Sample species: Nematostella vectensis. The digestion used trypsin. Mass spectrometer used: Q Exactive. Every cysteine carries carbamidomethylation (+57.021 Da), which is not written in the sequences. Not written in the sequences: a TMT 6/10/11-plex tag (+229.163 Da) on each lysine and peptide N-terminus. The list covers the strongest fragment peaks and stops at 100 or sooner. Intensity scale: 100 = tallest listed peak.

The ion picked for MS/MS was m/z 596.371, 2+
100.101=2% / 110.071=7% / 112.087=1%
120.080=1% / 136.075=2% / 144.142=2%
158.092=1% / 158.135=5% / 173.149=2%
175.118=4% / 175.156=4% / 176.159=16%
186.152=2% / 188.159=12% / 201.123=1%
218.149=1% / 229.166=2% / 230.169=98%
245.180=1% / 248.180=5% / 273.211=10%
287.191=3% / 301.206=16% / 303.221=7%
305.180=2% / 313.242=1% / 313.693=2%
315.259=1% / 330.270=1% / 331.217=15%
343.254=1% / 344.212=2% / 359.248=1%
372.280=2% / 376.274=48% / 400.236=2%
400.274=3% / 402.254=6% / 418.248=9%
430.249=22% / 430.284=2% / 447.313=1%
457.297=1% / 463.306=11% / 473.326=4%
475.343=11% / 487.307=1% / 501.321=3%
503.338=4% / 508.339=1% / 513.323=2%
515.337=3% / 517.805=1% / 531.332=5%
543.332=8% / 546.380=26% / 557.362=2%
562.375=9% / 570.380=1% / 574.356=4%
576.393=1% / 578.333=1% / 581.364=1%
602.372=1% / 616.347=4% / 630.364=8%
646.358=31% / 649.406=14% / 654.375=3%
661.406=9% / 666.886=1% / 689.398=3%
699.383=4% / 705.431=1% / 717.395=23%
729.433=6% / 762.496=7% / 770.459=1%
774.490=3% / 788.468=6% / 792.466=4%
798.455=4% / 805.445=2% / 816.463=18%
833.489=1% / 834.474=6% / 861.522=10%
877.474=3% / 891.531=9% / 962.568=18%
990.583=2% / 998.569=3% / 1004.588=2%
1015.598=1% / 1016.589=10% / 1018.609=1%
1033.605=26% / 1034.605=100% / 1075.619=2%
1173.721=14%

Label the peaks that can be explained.
* 376.274 = y1
* 475.343 = y2
* 546.380 = y3
* 661.406 = y4
* 774.490 = y5
* 861.522 = y6
* 331.217 = b1
* 418.248 = b2
* 531.332 = b3
* 646.358 = b4
* 717.395 = b5
* 816.463 = b6
* 359.248 = y1-NH3
* 400.236 = b2-H2O
* 513.323 = b3-H2O
* 699.383 = b5-H2O
* 798.455 = b6-H2O
* 303.221 = a1
* 503.338 = a3
* 689.398 = a5
* 788.468 = a6
* 230.169 = whole tag

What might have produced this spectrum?
TSIDAVK
Match probability: 99%

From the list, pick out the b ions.
b1, b2, b3, b4, b5 and b6.

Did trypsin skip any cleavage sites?
No missed sites.